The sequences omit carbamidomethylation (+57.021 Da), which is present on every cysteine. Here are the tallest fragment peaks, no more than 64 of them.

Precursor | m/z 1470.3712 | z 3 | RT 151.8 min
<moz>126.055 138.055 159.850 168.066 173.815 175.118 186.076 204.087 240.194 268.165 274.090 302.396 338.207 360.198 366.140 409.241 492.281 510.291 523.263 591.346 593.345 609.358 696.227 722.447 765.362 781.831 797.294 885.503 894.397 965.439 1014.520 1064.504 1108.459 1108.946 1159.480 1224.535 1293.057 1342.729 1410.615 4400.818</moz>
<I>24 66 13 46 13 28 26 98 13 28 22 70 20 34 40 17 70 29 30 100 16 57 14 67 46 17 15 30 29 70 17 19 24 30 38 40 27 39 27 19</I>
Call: [-17.0265]-QILATVIYESQLQLELPAVTPEDDGEYWCVAENQYGQR
Reliability: 90%
Not ruled out: none
Theoretical neutral mass: 4408.0845 Da
Precursor mass error: +1.6 ppm
Backbone bonds with an ion: 17 of 37
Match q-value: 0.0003
Measured neutral mass: 4408.092 Da
Order not fixed by the main ion series: Q1-L3, E9-L12, Q13-T20, P21-Y27, N33-Q34, G36-Q37
Peak annotations:
* 591.346 = b6-H2O
* 965.439 = y8
* 492.281 = b5-H2O
* 722.447 = b7
* 609.358 = b6
* 765.362 = y6
* 1224.535 = y10
* 1342.729 = b12
* 360.198 = y3
* 1108.946 = y18 2+ isotope
* 523.263 = y4
* 885.503 = b8
* 510.291 = b5
* 894.397 = y7
* 175.118 = y1
* 268.165 = PAV internal
* 1410.615 = y11
* 1108.459 = y18 2+
* 338.207 = b3
* 1064.504 = y9
* 409.241 = b4

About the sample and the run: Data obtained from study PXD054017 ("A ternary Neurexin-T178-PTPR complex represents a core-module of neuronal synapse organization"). Organisms in this study: Mus musculus and Rattus norvegicus. Experimental condition: material: brain membrane fraction; treatment: none (input membranes); method: Q Exactive HF-X, HCD top25. The proteins were cleaved with trypsin. Fragmentation type: HCD.